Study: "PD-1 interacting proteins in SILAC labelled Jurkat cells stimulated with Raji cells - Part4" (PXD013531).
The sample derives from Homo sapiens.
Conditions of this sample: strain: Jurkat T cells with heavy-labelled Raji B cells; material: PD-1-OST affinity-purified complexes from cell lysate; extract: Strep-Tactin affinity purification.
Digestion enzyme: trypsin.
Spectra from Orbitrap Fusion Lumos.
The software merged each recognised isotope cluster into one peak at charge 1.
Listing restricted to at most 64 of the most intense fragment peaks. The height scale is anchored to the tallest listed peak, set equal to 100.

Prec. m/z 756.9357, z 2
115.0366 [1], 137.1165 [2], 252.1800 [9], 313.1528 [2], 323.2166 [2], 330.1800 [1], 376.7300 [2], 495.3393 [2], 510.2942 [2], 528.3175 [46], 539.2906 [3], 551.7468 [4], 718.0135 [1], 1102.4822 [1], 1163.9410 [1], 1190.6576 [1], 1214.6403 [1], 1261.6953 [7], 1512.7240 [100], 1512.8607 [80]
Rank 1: YR(+10.01)PPPQTNLLAPK(+8.01) - 0.90
Matched intensity: 40%
Bond coverage: 4 of 12
Protein: Protein-tyrosine kinase 2-beta (PTK2B, Q14289)
Protein positions: 722-734
Measured neutral mass: 1511.857 Da
Fragment matches:
m/z 252.1800: y2 +PK(+8.01)
m/z 323.2166: y3 +A
m/z 330.1800: b2 +YR(+10.01)
m/z 539.2906: b9++
m/z 1190.6576: b10 +L
m/z 1261.6953: b11 +A
m/z 137.1165: y1-H2O
m/z 313.1528: b2-NH3
m/z 1512.8607: prec